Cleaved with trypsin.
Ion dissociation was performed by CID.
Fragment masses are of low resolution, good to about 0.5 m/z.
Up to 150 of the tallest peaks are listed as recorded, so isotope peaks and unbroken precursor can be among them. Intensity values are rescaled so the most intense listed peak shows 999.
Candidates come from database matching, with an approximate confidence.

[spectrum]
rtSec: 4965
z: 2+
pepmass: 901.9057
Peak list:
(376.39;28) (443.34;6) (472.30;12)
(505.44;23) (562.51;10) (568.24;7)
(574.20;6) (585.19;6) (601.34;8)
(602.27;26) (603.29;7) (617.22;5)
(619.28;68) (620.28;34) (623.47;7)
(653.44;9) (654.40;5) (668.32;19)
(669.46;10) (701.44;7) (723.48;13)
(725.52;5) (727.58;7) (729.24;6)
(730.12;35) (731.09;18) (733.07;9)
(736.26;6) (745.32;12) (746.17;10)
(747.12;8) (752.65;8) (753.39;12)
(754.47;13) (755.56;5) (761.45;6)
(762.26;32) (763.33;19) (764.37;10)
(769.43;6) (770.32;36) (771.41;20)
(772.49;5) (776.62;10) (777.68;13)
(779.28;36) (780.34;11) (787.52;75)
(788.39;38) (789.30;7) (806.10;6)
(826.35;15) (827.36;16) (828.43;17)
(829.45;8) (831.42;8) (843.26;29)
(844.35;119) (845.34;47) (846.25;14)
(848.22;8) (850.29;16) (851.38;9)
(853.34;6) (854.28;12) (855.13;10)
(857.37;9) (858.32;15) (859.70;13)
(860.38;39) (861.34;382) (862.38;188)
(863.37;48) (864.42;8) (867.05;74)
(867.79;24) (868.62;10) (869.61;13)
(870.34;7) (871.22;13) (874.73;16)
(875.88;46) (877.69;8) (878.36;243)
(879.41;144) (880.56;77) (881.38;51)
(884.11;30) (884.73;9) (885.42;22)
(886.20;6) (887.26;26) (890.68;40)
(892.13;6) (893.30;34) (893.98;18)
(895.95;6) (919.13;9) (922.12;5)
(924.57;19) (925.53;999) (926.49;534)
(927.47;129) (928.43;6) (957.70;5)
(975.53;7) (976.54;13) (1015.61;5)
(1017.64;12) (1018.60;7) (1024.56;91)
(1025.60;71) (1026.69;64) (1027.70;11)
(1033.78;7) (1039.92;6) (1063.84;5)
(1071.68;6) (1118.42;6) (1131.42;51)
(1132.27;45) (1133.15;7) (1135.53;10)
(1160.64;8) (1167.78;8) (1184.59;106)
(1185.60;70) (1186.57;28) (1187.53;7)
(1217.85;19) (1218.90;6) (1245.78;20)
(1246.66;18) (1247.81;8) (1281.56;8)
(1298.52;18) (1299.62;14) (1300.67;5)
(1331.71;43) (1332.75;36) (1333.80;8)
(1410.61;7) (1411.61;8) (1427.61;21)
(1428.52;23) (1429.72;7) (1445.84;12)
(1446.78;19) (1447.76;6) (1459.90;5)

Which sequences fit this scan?
1. DNQNFC[Carbamidomethyl]VPC[Carbamidomethyl]YEK[TMT6plex] (0.99)

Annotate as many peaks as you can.
925.53 y5, 926.49 y5+i, 861.34 b7-NH3, 878.36 b7, 862.38 b7-NH3+i, 879.41 b7+i, 844.35 y11²⁺, 1184.59 y7, 1024.56 y6, 787.52 y10²⁺, 1025.60 y6+i, 1185.60 y7+i, 619.28 b5, 1331.71 y8, 860.38 b7-H2O, 1332.75 y8+i, 779.28 b6, 620.28 b5+i, 762.26 b6-NH3, 376.39 y1, 602.27 b5-NH3, 505.44 y2, 1427.61 b11, 763.33 b6-NH3+i, 780.34 b6+i, 603.29 b5-NH3+i

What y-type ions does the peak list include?
y1, y2, y5, y6, y7, y8, y10 and y11.

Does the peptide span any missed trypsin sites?
No, none.

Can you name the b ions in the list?
b5, b6, b7 and b11.

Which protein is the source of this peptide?
Four and a half LIM domains protein 2 (FHL2, Q14192), residues 145 to 156.